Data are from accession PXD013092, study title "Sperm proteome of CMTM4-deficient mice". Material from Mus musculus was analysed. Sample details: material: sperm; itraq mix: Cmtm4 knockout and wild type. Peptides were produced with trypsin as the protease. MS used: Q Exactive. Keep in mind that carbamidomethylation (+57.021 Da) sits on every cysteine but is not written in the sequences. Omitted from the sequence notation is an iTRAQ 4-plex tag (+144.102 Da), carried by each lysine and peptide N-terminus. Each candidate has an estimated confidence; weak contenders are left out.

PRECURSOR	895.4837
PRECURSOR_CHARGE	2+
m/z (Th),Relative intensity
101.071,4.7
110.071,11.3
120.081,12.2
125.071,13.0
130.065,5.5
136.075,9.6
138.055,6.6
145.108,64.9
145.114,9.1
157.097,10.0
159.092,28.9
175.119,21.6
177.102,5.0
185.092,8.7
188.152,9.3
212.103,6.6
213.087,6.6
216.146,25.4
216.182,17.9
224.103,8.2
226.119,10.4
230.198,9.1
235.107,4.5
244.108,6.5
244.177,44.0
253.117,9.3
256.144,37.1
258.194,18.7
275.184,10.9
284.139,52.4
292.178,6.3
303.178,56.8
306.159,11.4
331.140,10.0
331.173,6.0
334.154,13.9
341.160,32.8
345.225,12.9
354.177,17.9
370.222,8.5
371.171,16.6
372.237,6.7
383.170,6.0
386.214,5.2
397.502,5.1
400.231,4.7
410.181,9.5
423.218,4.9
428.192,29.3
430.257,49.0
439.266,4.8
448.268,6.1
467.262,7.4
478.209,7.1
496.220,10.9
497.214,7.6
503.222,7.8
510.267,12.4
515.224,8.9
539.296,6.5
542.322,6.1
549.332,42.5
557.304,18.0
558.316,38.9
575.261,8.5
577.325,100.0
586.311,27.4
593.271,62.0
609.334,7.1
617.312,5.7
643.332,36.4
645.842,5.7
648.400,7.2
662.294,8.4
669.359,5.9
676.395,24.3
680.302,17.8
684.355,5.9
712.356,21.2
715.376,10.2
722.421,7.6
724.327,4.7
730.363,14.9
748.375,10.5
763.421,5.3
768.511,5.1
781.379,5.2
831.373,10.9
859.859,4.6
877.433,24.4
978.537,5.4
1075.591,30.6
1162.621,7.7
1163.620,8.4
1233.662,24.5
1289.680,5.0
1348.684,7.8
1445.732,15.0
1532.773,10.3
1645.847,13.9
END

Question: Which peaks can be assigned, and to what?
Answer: 101.07 = immonium Q; 120.08 = immonium F; 145.11 = intact tag; 175.12 = y1; 230.20 = a1; 258.19 = b1; 345.23 = b2; 510.27 = y4; 539.30 = b4-H2O; 557.30 = b4; 609.33 = y5; 715.38 = b6; 722.42 = y6; 978.54 = y8; 1075.59 = y9; 1162.62 = y10; 1163.62 = b10-H2O; 1233.66 = y11; 1348.68 = y12; 1445.73 = y13; 1532.77 = y14

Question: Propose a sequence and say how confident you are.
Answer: LSPDASPQQLVSTFR
Match confidence: very strong, 99%

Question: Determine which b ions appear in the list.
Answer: b1, b2, b4 and b6.

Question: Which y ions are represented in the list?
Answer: y1, y4, y5, y6, y8, y9, y10, y11, y12, y13 and y14.

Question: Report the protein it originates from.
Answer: ATP-binding cassette sub-family A member 2 (Abca2, P41234), residues 1519 to 1533.

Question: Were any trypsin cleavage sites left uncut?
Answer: Missed cleavages: none.